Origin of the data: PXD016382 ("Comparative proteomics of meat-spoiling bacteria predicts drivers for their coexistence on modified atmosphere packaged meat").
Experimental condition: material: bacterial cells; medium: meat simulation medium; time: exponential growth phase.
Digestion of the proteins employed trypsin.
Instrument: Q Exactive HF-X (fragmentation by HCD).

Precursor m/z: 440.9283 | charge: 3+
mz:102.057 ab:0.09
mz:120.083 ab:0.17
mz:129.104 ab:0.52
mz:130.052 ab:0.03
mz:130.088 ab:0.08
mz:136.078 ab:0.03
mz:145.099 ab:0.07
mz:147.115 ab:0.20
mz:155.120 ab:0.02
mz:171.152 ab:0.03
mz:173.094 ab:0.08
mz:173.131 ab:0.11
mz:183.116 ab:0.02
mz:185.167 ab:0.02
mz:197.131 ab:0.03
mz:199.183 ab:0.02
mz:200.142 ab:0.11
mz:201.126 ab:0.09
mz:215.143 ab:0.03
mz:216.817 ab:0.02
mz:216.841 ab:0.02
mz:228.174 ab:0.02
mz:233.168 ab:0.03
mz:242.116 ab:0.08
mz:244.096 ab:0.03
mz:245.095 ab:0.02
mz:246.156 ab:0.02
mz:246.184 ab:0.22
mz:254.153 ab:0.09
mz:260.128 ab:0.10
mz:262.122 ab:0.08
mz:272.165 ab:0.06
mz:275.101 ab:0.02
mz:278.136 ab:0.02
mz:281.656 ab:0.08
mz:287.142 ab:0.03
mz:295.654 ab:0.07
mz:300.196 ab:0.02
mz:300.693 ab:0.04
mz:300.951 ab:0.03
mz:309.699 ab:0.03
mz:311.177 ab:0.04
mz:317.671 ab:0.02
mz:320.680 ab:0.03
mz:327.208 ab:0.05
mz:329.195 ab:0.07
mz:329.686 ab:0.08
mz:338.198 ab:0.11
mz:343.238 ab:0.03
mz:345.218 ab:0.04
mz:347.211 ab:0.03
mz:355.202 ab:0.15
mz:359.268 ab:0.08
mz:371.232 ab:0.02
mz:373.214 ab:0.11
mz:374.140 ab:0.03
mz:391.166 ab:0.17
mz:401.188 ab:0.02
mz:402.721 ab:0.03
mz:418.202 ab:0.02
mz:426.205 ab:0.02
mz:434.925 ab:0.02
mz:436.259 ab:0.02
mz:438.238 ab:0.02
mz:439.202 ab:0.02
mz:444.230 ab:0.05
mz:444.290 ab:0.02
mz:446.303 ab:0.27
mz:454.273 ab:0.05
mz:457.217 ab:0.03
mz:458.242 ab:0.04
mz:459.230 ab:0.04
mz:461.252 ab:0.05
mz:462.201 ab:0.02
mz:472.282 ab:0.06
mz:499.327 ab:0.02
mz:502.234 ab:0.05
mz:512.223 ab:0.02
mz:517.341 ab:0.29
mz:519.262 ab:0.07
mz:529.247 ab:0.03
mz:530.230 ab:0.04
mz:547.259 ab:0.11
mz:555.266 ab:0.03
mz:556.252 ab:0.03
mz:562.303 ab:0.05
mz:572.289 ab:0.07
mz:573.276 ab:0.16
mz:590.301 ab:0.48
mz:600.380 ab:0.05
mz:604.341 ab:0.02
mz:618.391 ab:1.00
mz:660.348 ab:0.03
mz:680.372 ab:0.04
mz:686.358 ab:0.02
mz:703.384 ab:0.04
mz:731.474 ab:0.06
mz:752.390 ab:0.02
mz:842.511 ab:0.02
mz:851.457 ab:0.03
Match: AKFNEITASLVK
Confidence in the match: confident
PTMs: none
Theoretical neutral mass: 1319.7449 Da
Precursor mass error: +13.7 ppm
Share of listed intensity explained: 75%
Order not shown by the fragments: A1-K2
Marked peaks: y1 at 147.115 | y2 at 246.184 | y3 at 359.268 | y4 at 446.303 | y5 at 517.341 | y6 at 618.391 | y6++ at 309.699 | y7 at 731.474 | b2 at 200.142 | b3 at 347.211 | b4 at 461.252 | b5 at 590.301 | b5++ at 295.654 | b6 at 703.384 | b7++ at 402.721 | b8++ at 438.238 | y1-H2O at 129.104 | y1-NH3 at 130.088 | y2-H2O at 228.174 | y4-NH3++ at 215.143 | y5-H2O at 499.327 | y6-H2O at 600.380 | y6-H2O++ at 300.693 | y8-H2O at 842.511 | b2-NH3 at 183.116 | b4-NH3 at 444.230 | b5-H2O at 572.289 | b5-NH3 at 573.276 | b5-NH3++ at 287.142 | b6-NH3 at 686.358 | a5 at 562.303 | p-H2O+++ at 434.925 | int(TA-CO) at 145.099 | int(TA) at 173.094 | int(SL-CO) at 173.131 | int(SL) at 201.126 | int(TAS-H2O) at 242.116 | int(NE) at 244.096 | int(ASL-H2O) at 254.153 | int(TAS) at 260.128 | int(FN) at 262.122 | int(ASL) at 272.165 | int(SLV) at 300.196 | int(ASLV) at 371.232 | int(ITAS) at 373.214 | int(FNE) at 391.166 | int(KFNE) at 519.262 | Imm-E at 102.057 | Imm-F at 120.083